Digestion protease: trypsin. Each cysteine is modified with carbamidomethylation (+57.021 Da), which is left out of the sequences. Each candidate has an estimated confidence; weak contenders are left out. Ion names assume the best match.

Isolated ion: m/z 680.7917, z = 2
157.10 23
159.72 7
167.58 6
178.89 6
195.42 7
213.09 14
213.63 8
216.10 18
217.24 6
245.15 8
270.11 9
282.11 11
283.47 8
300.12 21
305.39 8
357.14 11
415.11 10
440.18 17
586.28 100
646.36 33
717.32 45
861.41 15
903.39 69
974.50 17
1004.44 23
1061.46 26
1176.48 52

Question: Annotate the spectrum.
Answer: y5 (586.28), y7 (903.39), y10 (1176.48), y6 (717.32), y9 (1061.46), a2 (157.10), y8 (1004.44), b3 (300.12), b5-H2O (440.18), int PD (213.09), b4 (357.14), b3-H2O (282.11), int PDG (270.11)

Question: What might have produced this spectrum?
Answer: SPDGTWMPCGPR
Match confidence: 99%
Lower-ranked matches: none found

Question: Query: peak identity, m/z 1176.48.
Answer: The peak at m/z 1176.48 belongs to y10, i.e. the last 10 residues (DGTWMPCGPR), charge 1+.

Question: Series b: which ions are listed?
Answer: b3 and b4.

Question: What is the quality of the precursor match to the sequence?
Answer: The deviation from the calculated m/z of 680.7923 is -0.8 ppm.